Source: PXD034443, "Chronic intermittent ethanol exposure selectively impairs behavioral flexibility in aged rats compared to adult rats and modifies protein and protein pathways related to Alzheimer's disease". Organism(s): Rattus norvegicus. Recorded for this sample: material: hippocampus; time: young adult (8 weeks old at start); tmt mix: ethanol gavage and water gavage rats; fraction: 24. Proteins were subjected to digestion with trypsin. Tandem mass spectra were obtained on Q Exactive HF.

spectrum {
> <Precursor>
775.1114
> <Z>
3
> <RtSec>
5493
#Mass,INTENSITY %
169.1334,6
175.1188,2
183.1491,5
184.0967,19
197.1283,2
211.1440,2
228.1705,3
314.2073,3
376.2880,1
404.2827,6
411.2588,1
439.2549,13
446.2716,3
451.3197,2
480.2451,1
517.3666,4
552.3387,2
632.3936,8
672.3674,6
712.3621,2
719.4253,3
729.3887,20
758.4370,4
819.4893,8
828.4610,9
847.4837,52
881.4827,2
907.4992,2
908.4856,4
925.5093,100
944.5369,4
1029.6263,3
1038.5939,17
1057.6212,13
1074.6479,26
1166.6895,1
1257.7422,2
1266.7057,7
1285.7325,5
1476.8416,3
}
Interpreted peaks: 175.1188 y1 +R; 446.2716 y4 +TLG; 672.3674 y6 +PE; 729.3887 y7 +G; 828.4610 y8 +V; 925.5093 y9 +P; 1038.5939 y10 +I; 1266.7057 y11 +K[+100.0160]; 1476.8416 y13 +PI; 404.2827 b1 +[+304.2071]-V; 517.3666 b2 +L; 632.3936 b3 +D; 719.4253 b4 +S; 847.4837 b6 +GA; 944.5369 b7 +P; 1057.6212 b8 +I; 1285.7325 b9 +K[+100.0160]; 712.3621 y7-NH3; 907.4992 y9-H2O; 908.4856 y9-NH3; 758.4370 b5-H2O; 376.2880 a1; 819.4893 a6; 1029.6263 a8; 1257.7422 a9; 169.1334 PV-CO internal; 183.1491 PI-CO internal; 197.1283 PV internal; 211.1440 PI internal; 439.2549 PIK[+100.0160] internal; 480.2451 PVGPE internal; 552.3387 PIK[+100.0160]I internal
Match: [+304.2071]-VLDSGAPIK[+100.0160]IPVGPETLGR - probable, 90%
Chemical formula: C98[13C]7H176N24[15N]2O32
Mass error: +0.2 ppm
Matched intensity: 85%
Neutral mass: 2322.312 Da